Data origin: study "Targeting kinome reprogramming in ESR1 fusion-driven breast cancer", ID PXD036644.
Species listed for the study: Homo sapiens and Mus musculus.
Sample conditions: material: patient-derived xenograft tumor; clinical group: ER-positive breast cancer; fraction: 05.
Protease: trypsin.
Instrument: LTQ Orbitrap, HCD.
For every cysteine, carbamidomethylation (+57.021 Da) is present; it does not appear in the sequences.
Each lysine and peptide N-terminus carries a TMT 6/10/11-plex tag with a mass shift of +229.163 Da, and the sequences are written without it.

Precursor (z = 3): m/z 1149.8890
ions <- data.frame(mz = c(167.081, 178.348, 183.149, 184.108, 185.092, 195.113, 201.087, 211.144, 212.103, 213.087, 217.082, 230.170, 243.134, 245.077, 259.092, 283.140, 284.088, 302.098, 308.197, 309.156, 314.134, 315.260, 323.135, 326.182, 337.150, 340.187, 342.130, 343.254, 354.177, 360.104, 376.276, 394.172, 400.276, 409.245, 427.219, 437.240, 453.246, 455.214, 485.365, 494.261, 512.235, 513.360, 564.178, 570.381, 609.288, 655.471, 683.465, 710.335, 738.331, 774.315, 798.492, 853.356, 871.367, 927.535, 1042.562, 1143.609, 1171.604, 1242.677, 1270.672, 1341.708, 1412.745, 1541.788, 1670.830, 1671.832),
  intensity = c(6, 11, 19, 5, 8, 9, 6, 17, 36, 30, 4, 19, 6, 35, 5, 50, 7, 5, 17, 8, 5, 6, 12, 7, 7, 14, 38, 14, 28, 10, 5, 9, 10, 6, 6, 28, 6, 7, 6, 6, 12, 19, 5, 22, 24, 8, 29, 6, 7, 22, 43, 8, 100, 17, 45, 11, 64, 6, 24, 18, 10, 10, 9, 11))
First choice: LGLGIDEDEVAAEEPNAAVPDEIPPLEGDED 0.90
Modified residues: only the fixed ones
Molecular formula: C145[13C]4H232N33[15N]O59
Theoretical neutral mass: 3446.6303 Da
Share of listed intensity explained: 91%
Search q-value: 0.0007
Residues the ladder does not order: P15-I23, P25-L26, E27-D31
Ions assigned: {"183.149": "IP-CO internal", "184.108": "PN-CO internal", "185.092": "PD-CO internal", "195.113": "PP internal", "201.087": "AE internal", "211.144": "IP internal", "212.103": "PN internal", "213.087": "PD internal", "230.170": "cleaved tag", "243.134": "EI internal", "245.077": "y2-H2O", "259.092": "EE internal", "283.140": "PNA internal", "284.088": "EGD-H2O internal", "302.098": "EGD internal", "308.197": "IPP internal", "315.260": "a1", "340.187": "EIP internal", "342.130": "PDE internal", "343.254": "b1", "354.177": "PNAA internal", "360.104": "y3-H2O", "400.276": "b2", "437.240": "EIPP internal", "453.246": "PNAAV internal", "455.214": "PDEI internal", "485.365": "a3", "494.261": "PPLEG internal", "512.235": "PLEGD internal", "513.360": "b3", "564.178": "y5", "570.381": "b4", "609.288": "PPLEGD internal", "655.471": "a5", "683.465": "b5", "774.315": "y7", "798.492": "b6", "853.356": "y8-H2O", "871.367": "y8", "927.535": "b7", "1042.562": "b8", "1143.609": "a9", "1171.604": "b9", "1242.677": "a10", "1270.672": "b10", "1341.708": "b11", "1412.745": "b12", "1541.788": "b13", "1670.830": "b14", "1671.832": "b14 M+1"}